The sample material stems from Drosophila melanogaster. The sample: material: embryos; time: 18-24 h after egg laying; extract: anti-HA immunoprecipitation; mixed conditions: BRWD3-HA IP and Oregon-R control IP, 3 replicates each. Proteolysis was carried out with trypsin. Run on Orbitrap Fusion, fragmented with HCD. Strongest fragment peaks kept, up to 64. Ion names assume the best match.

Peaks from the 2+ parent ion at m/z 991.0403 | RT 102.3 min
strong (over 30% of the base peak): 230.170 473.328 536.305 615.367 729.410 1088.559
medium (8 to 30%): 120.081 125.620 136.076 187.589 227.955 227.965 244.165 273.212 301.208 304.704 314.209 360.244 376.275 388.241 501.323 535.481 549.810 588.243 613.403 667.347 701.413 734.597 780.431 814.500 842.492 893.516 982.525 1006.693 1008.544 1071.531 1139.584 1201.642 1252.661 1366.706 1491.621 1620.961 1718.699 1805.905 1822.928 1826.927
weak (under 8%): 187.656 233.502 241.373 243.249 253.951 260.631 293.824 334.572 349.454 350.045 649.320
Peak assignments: 376.275 is y1+ +K[TMT6plex], 536.305 is y2+ +C[Carbamidomethyl], 667.347 is y3+ +M, 780.431 is y4+ +L, 893.516 is y5+ +I, 1008.544 is y6+ +D, 1139.584 is y7+ +M, 1252.661 is y8+ +L, 1366.706 is y9+ +N, 301.208 is b1+ +[TMT6plex]-A, 388.241 is b2+ +S, 501.323 is b3+ +L, 615.367 is b4+ +N, 729.410 is b5+ +N, 842.492 is b6+ +L, 1088.559 is b8+ +MD, 1201.642 is b9+ +I, 1071.531 is b8-NH3+, 273.212 is a1+, 360.244 is a2+, 473.328 is a3+, 701.413 is a5+, 814.500 is a6+, 982.525 is precursor-NH3++, 230.170 is intact tag
Candidate: [TMT6plex]-ASLNNLMDILMC[Carbamidomethyl]K[TMT6plex] [secure]
Chemical formula: C79[13C]8H151N19[15N]2O24S3
Error: +2.4 ppm
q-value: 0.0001
Neutral mass: 1980.066 Da
Residues whose order the peaks leave open: none